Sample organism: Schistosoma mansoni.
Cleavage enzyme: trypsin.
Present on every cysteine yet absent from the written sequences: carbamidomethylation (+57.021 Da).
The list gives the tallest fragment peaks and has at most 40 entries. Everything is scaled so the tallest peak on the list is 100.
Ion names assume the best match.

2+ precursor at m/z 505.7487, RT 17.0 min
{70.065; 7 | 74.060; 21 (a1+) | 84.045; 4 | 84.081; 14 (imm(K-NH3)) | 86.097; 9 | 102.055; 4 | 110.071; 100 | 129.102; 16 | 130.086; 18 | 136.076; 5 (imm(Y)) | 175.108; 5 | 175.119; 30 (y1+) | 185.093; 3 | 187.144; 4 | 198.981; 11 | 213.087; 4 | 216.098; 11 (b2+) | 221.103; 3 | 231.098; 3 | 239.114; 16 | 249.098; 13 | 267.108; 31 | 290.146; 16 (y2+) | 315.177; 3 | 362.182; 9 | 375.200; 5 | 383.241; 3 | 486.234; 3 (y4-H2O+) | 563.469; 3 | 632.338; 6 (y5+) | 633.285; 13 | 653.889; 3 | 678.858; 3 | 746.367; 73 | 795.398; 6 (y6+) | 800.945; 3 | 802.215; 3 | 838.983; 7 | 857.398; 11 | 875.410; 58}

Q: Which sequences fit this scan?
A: TNYKVDDR
Match confidence: confident, 98%
Further peaks fit a co-eluting peptide: HELEEAER, charge 2, m/z 506.74; its peaks: b2+ 267.11, y3+ 375.20, y5+ 633.29, y6+ 746.37, y7+ 875.41